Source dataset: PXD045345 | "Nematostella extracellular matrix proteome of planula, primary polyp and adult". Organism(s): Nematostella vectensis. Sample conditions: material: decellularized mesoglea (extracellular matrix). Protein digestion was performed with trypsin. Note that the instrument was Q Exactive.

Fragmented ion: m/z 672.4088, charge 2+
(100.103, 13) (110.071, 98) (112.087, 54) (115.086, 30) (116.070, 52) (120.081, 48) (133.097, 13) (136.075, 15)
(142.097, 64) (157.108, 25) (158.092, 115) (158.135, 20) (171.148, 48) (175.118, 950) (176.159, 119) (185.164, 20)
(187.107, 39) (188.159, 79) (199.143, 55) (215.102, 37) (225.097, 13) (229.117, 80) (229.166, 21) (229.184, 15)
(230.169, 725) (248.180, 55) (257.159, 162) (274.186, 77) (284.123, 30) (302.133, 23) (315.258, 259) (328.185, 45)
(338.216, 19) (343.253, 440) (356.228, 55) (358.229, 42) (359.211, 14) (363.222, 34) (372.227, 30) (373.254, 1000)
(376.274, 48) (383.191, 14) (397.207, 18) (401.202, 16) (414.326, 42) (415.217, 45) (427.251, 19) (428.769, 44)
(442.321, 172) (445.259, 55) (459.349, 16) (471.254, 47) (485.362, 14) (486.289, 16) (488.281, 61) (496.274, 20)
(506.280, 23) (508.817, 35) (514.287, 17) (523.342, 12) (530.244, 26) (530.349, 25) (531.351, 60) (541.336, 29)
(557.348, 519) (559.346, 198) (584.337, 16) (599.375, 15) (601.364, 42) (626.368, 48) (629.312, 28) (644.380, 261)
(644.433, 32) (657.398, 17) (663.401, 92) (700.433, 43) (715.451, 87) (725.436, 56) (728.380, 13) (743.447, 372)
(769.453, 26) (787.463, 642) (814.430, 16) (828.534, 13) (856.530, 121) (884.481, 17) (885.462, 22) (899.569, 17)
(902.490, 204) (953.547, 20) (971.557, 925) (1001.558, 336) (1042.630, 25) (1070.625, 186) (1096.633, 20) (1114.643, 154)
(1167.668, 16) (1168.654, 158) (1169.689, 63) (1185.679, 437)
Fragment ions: y1+ +R = 175.118, y2+ +V = 274.186, y3+ +V = 373.254, y4+ +D = 488.281, y5+ +L = 601.364, y6+ +V = 700.433, y7+ +S = 787.463, y8+ +D = 902.490, y9+ +V = 1001.558, b1+ +(+229.16)-L = 343.253, b2+ +V = 442.321, b3+ +D = 557.348, b4+ +S = 644.380, b5+ +V = 743.447, b6+ +L = 856.530, b7+ +D = 971.557, b8+ +V = 1070.625, b9+ +V = 1169.689, y1-H2O+ = 157.108, y1-NH3+ = 158.092, y2-NH3+ = 257.159, y3-NH3+ = 356.228, y4-NH3+ = 471.254, y5-NH3+ = 584.337, y7-H2O+ = 769.453, y8-H2O+ = 884.481, y8-NH3+ = 885.462, b4-H2O+ = 626.368, b5-H2O+ = 725.436, b7-H2O+ = 953.547, a1+ = 315.258, a2+ = 414.326, a5+ = 715.451, a6+ = 828.534, a8+ = 1042.630, p-H2O++ = 663.401, internal VV-CO = 171.148, internal SV = 187.107, internal VV = 199.143, internal VD = 215.102, internal LD = 229.117, internal VDS-H2O = 284.123, internal VDS = 302.133, internal VLD = 328.185, internal VDSV = 401.202, internal DSVL = 415.217, internal VLDV = 427.251, immonium R-NH3 = 112.087, intact tag = 230.169
Match: (+229.16)-LVDSVLDVVR
How sure: 99%
Modified residues: a TMT 6/10/11-plex tag on the N-terminus
Chemical formula: C57[13C]4H107N14[15N]O18
Theoretical neutral mass: 1342.8023 Da
Mass error: +0.6 ppm
Share of listed intensity explained: 78%
Backbone bonds with an ion: 9 of 9
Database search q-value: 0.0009
Termini: one end was not made by the enzyme
Order taken from the database: none